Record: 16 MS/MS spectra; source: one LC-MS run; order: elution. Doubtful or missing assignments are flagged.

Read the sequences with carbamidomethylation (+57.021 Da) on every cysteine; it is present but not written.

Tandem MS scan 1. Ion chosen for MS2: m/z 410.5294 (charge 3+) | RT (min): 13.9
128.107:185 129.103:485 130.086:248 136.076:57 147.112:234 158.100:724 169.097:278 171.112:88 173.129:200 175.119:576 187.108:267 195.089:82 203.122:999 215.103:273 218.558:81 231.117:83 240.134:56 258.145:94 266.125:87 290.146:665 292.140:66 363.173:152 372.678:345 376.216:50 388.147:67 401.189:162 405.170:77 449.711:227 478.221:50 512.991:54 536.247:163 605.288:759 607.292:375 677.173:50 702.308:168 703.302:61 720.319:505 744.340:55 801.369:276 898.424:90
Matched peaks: {"129.103": "y1-H2O", "130.086": "y1-NH3", "147.112": "y1", "195.089": "GH internal", "203.122": "a2", "231.117": "b2", "258.145": "y2-NH3", "266.125": "GHA internal", "292.140": "PGH internal", "372.678": "y6 2+", "376.216": "y3", "401.189": "y7 2+", "449.711": "y8 2+", "536.247": "y4", "605.288": "b6-H2O", "607.292": "y5", "744.340": "y6", "801.369": "y7", "898.424": "y8"}
Candidates:
1) MVTPGHACTQK	99%
Intensity explained: 51%
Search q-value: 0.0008

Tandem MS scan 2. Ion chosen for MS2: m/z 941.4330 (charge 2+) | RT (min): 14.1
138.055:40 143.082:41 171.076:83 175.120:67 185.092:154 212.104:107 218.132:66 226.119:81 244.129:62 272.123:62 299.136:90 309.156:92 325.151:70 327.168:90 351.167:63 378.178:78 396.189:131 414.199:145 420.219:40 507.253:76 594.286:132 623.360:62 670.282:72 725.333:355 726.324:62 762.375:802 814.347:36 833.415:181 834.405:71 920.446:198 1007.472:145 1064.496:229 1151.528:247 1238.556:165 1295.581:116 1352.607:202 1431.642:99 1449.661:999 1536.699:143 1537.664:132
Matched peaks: {"143.082": "b2", "175.120": "y1", "185.092": "SP internal", "212.104": "PGG internal", "226.119": "b3-H2O", "244.129": "b3", "299.136": "SPGG internal", "327.168": "b4-H2O", "414.199": "b5-H2O", "420.219": "y4", "507.253": "y5", "594.286": "y6", "725.333": "y17 2+", "762.375": "y8", "833.415": "y9", "920.446": "y10", "1007.472": "y11", "1064.496": "y12", "1151.528": "y13", "1238.556": "y14", "1295.581": "y15", "1352.607": "y16", "1431.642": "y17-H2O", "1449.661": "y17", "1536.699": "y18"}
Candidates:
1) AATTSPGGSSGSSAPASSTSGR picked at isotope +1	99%
Intensity explained: 82%
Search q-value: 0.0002
Species: Mus musculus

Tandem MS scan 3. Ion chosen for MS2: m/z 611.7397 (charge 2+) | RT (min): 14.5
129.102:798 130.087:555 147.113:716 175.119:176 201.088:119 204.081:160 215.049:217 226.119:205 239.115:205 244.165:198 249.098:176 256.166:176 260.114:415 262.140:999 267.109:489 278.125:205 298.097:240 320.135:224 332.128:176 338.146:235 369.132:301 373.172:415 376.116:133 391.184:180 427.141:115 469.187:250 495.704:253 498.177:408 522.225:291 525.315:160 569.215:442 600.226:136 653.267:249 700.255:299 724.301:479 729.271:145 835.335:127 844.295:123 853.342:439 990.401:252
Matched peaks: {"129.102": "y1-H2O", "130.087": "y1-NH3", "147.113": "y1", "201.088": "EA internal", "204.081": "a2", "239.115": "HE-CO internal", "249.098": "HE-H2O internal", "262.140": "y2", "267.109": "HE internal", "298.097": "CH internal", "320.135": "HEA-H2O internal", "332.128": "EAM internal", "338.146": "HEA internal", "369.132": "b3", "373.172": "y3-H2O", "376.116": "MED internal", "391.184": "y3", "427.141": "CHE internal", "469.187": "HEAM internal", "495.704": "y8 2+", "498.177": "b4", "522.225": "y4", "569.215": "b5", "653.267": "y5", "700.255": "b6", "724.301": "y6", "835.335": "y7-H2O", "853.342": "y7", "990.401": "y8"}
Candidates:
1) ACHEAMMEDK picked at isotope +1	99%
Intensity explained: 82%
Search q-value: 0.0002
Species: Mus musculus

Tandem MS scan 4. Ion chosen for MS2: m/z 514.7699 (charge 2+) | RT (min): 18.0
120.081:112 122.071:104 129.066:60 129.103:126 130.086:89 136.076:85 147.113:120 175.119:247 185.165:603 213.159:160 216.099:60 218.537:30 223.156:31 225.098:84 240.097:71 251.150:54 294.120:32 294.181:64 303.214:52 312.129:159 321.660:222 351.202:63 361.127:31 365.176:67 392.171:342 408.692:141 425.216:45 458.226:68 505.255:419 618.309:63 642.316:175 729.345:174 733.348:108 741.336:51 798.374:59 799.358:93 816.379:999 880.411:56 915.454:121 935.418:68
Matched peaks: {"175.119": "y1", "185.165": "a2", "213.159": "b2", "223.156": "HL-CO internal", "225.098": "SH internal", "251.150": "HL internal", "294.120": "SSH-H2O internal", "312.129": "SSH internal", "321.660": "y5 2+", "365.176": "y6 2+", "392.171": "y3", "408.692": "y7 2+", "425.216": "SSHL internal", "458.226": "y8 2+", "505.255": "y4", "642.316": "y5", "729.345": "y6", "798.374": "y7-H2O", "799.358": "y7-NH3", "816.379": "y7", "915.454": "y8"}
Candidates:
1) LVSSHLGCR	99%
Intensity explained: 75%
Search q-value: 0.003
Species: Mus musculus

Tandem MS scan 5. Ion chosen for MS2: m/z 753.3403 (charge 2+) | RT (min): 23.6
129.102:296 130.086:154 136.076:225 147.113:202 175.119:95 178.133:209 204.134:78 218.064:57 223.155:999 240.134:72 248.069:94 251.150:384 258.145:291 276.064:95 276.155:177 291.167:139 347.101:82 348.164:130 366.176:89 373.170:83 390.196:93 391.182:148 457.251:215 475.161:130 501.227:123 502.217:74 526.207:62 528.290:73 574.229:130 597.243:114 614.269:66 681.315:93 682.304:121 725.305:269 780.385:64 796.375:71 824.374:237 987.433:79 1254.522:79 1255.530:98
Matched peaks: {"129.102": "y1-H2O", "130.086": "y1-NH3", "136.076": "Imm-Y", "147.113": "y1", "223.155": "a2", "248.069": "DC-CO internal", "251.150": "b2", "258.145": "y2-H2O", "276.064": "DC internal", "276.155": "y2", "347.101": "DCA internal", "348.164": "b3-H2O", "366.176": "b3", "373.170": "y3-H2O", "391.182": "y3", "475.161": "DCAQ internal", "501.227": "y4-H2O", "502.217": "y4-NH3", "526.207": "b4", "597.243": "b5", "682.304": "y5", "725.305": "b6", "796.375": "a7", "824.374": "b7", "987.433": "b8", "1255.530": "y10"}
Candidates:
1) HIDCAQVYQN[Deamidated]EK	85%
2) HIDCAQVYQ[Deamidated]NEK	10%
3) HIDCAQVYQNEK picked at isotope +1	5%
Intensity explained: 77%
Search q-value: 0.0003
Species: Mus musculus

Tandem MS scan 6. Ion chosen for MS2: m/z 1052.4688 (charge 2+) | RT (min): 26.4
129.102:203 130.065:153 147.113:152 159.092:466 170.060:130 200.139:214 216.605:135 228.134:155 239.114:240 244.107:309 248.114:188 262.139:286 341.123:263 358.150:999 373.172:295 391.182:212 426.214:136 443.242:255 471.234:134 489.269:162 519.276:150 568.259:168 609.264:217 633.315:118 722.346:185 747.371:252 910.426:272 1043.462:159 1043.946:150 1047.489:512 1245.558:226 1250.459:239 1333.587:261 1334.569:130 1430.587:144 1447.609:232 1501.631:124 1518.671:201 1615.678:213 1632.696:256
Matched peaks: {"129.102": "y1-H2O", "147.113": "y1", "159.092": "Imm-W", "200.139": "NI-CO internal", "228.134": "NI internal", "244.107": "b2", "262.139": "y2", "341.123": "b3-NH3", "358.150": "b3", "373.172": "y3-H2O", "391.182": "y3", "443.242": "a4", "471.234": "b4", "519.276": "y4", "633.315": "y5", "910.426": "y7", "1043.462": "precursor-NH3 2+", "1047.489": "y8", "1333.587": "y11", "1430.587": "y12-NH3", "1447.609": "y12", "1501.631": "y13-NH3", "1615.678": "y14-NH3", "1632.696": "y14"}
Candidates:
1) WGNINANGNDHYNNKEDK picked at isotope +1	99%
Intensity explained: 69%
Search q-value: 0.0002
Species: Mus musculus

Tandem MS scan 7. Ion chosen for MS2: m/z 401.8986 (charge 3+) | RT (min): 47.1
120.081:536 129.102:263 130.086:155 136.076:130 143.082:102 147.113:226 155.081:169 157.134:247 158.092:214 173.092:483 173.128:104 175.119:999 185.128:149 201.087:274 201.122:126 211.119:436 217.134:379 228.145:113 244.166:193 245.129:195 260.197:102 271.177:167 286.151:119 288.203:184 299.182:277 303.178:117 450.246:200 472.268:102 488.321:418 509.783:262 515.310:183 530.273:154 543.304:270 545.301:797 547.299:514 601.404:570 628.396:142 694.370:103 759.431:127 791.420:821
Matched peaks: {"120.081": "Imm-F", "143.082": "AA internal", "157.134": "a2", "158.092": "y1-NH3", "175.119": "y1", "185.128": "b2", "217.134": "PF-CO internal", "228.145": "AR internal", "245.129": "PF internal", "286.151": "y2-NH3", "299.182": "AAR internal", "303.178": "y2", "450.246": "y3", "472.268": "ARPF internal", "509.783": "y8 2+", "530.273": "y4-NH3", "545.301": "y9 2+", "547.299": "y4", "694.370": "y5", "791.420": "y6"}
Candidates:
1) LAARPFPFQR picked at isotope +1	99%
Intensity explained: 58%
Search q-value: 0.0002
Species: Mus musculus

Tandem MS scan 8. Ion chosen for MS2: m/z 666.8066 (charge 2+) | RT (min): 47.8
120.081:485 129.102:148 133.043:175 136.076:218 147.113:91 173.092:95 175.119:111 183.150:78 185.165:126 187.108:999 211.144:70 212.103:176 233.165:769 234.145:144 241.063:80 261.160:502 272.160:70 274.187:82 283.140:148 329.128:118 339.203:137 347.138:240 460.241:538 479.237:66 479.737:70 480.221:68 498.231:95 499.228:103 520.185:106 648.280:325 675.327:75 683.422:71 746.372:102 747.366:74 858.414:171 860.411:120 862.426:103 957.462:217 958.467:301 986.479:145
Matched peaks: {"120.081": "Imm-F", "133.043": "Imm-C(cam)", "187.108": "y2", "329.128": "y3-H2O", "339.203": "PLQ internal", "347.138": "y3", "520.185": "PDFC internal", "648.280": "b5", "858.414": "b7", "986.479": "b8"}
Candidates:
1) KPDFCPLQCPA	85%
Intensity explained: 37%
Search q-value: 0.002

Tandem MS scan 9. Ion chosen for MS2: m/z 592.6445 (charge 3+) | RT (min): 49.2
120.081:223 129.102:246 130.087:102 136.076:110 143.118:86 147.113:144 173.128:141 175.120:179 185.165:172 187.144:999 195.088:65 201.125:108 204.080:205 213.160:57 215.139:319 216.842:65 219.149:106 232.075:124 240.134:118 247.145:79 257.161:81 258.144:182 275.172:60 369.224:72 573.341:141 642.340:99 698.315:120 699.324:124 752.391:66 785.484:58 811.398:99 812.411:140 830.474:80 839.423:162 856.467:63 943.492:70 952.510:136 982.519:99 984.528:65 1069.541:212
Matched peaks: {"120.081": "Imm-F", "129.102": "y1-H2O", "130.087": "y1-NH3", "147.113": "y1", "187.144": "a2", "215.139": "b2", "257.161": "y2-H2O", "258.144": "y2-NH3", "275.172": "y2"}
Candidates:
1) TLVFLGHTNM[Oxidation]EQIQK picked at isotope +1	60%

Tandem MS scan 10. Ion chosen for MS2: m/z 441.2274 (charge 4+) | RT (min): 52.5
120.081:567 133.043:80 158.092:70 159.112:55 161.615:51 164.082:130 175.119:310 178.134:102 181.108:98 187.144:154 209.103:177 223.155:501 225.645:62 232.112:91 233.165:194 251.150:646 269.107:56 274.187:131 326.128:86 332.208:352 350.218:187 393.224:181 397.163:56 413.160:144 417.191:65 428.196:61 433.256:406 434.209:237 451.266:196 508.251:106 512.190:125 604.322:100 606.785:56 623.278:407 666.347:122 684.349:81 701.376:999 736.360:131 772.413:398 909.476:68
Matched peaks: {"133.043": "Imm-C(cam)", "158.092": "y1-NH3", "175.119": "y1", "181.108": "HA-CO internal", "209.103": "HA internal", "223.155": "a2", "251.150": "b2", "269.107": "MH internal", "274.187": "y2", "326.128": "GMH internal", "332.208": "b3-H2O", "350.218": "b3", "397.163": "GMHA internal", "417.191": "y3-NH3", "428.196": "PGLC internal", "433.256": "b4-H2O", "451.266": "b4", "604.322": "y5", "606.785": "y11 2+", "684.349": "y6-NH3", "701.376": "y6", "772.413": "y7", "909.476": "y8"}
Candidates:
1) HLVTVN[Deamidated]GMHAPGLCVR	95%
Intensity explained: 64%
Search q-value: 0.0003
Species: Mus musculus

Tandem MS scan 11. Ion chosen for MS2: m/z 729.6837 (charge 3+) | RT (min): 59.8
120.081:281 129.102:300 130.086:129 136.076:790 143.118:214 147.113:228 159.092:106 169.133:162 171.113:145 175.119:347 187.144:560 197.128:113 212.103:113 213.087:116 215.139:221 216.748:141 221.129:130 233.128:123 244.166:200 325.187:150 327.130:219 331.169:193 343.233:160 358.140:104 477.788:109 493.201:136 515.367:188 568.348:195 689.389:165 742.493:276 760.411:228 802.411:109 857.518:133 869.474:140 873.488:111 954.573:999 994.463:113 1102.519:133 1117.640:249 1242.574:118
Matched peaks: {"136.076": "Imm-Y", "175.119": "y1", "212.103": "b2", "327.130": "PDN internal", "358.140": "b3-NH3", "477.788": "y8 2+", "515.367": "y4", "742.493": "y6", "857.518": "y7", "954.573": "y8", "1117.640": "y9"}
Candidates:
1) NPYSSCMTQYPDNIVLKR picked at isotope +1	90%
Intensity explained: 41%
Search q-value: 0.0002
Species: Mus musculus

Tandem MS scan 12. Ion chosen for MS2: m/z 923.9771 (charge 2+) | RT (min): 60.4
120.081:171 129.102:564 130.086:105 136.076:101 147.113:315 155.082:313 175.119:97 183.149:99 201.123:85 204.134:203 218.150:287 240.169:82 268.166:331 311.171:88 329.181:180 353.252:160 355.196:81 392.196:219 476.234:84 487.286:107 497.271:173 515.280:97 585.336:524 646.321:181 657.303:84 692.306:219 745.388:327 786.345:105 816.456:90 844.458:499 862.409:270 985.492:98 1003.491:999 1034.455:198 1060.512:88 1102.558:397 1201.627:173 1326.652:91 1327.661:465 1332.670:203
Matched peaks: {"129.102": "y1-H2O", "130.086": "y1-NH3", "147.113": "y1", "201.123": "y2-NH3", "218.150": "y2", "311.171": "b3-H2O", "329.181": "b3", "476.234": "y4", "487.286": "a5", "497.271": "b5-H2O", "515.280": "b5", "646.321": "b6", "657.303": "PTLSEE internal", "692.306": "y6", "745.388": "b7", "844.458": "b8", "1003.491": "y9", "1102.558": "y10", "1201.627": "y11", "1332.670": "y12"}
Candidates:
1) KGE[Methyl]SVMVVPTLSEEEAK	85%
Intensity explained: 58%
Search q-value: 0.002
Species: Mus musculus

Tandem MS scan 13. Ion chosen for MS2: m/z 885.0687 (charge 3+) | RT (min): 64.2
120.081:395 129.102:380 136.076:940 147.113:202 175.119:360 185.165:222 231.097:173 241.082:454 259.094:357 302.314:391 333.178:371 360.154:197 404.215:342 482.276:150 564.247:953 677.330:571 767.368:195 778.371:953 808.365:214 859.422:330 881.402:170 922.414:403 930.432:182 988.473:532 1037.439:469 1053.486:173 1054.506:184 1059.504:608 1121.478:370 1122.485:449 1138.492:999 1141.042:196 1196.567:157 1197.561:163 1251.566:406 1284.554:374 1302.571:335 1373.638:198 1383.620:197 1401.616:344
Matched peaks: {"129.102": "y1-H2O", "136.076": "Imm-Y", "147.113": "y1", "231.097": "a2", "241.082": "b2-H2O", "259.094": "b2", "333.178": "y3", "404.215": "y4", "564.247": "y5", "677.330": "y6", "808.365": "y7", "922.414": "y8", "1037.439": "y9", "1121.478": "b10-H2O", "1122.485": "b10-H2O isotope", "1138.492": "y10", "1197.561": "y21 2+", "1251.566": "y11", "1284.554": "b11-H2O", "1302.571": "b11", "1373.638": "a12", "1383.620": "b12-H2O", "1401.616": "b12"}
Candidates:
1) EENPTARPEDYVITDNMICAGEK picked at isotope +1	99%
Intensity explained: 64%
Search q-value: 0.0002
Species: Mus musculus

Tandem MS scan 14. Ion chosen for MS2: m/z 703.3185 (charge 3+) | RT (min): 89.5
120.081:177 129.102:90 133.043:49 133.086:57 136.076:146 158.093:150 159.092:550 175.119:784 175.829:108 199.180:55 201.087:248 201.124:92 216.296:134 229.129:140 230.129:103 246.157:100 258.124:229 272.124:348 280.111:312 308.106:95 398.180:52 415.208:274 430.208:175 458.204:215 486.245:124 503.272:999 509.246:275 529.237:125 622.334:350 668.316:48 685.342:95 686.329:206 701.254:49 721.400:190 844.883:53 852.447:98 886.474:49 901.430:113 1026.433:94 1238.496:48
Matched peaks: {"120.081": "Imm-F", "133.043": "a1", "136.076": "Imm-Y", "158.093": "y1-NH3", "175.119": "y1", "280.111": "a2", "308.106": "b2", "509.246": "y4", "622.334": "y5", "721.400": "y6", "852.447": "y7", "1026.433": "b8", "1238.496": "b10-H2O"}
Candidates:
1) CFIEEIPDETMVIGNYR plus a sodium ion in place of a proton (+21.982 Da), site not determined	40%

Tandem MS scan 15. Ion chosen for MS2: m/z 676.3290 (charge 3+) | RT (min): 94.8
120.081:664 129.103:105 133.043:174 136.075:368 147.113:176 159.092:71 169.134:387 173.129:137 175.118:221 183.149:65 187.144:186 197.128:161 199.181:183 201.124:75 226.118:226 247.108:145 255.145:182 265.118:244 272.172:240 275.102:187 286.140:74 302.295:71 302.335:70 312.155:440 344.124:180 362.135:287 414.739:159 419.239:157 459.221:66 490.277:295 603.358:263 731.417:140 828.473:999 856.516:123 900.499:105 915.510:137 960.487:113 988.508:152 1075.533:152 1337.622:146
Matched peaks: {"120.081": "Imm-F", "133.043": "Imm-C(cam)", "136.075": "Imm-Y", "169.134": "PV-CO internal", "173.129": "SL-CO internal", "175.118": "y1", "197.128": "PV internal", "201.124": "SL internal", "226.118": "PQ internal", "255.145": "y2-NH3", "265.118": "a2", "272.172": "y2", "275.102": "b2-H2O", "312.155": "PVD internal", "362.135": "b3-H2O", "414.739": "y7 2+", "419.239": "y3", "459.221": "PVDF internal", "490.277": "y4", "603.358": "y5", "731.417": "y6", "828.473": "y7", "988.508": "y8", "1075.533": "y9", "1337.622": "y11"}
Candidates:
1) EYSLPVDFSCPQLAFPR picked at isotope +1	99%
Intensity explained: 78%
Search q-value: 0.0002
Species: Mus musculus

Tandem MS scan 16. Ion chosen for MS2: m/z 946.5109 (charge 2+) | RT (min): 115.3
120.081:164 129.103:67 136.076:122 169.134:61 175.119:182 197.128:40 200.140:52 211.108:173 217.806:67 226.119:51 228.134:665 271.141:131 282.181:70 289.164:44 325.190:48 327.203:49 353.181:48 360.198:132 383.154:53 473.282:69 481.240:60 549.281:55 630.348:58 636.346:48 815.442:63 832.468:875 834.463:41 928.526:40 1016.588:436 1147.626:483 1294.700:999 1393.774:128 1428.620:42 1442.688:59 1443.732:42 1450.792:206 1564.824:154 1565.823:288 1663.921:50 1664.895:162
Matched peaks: {"120.081": "Imm-F", "136.076": "Imm-Y", "169.134": "PV-CO internal", "175.119": "y1", "197.128": "PV internal", "200.140": "a2", "211.108": "b2-NH3", "228.134": "b2", "282.181": "ALP internal", "289.164": "y3", "327.203": "b3", "360.198": "y4", "473.282": "y5", "481.240": "b5-H2O", "636.346": "y6", "815.442": "y8-NH3", "832.468": "y8", "928.526": "y9-NH3", "1016.588": "y10", "1147.626": "y11", "1294.700": "y12", "1393.774": "y13", "1450.792": "y14", "1565.823": "y15", "1664.895": "y16"}
Candidates:
1) VQVN[Deamidated]GVFMALPVYLAGGR	85%
Intensity explained: 85%
Species: Mus musculus

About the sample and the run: The origin of the sample is Mus musculus. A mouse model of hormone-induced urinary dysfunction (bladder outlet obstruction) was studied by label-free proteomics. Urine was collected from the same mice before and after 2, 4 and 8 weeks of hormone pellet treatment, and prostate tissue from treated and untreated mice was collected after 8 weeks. Sample details: material: prostate; treatment: untreated; time: 8 weeks. Digestion protease: trypsin. Instrument: Q Exactive (fragmentation by HCD).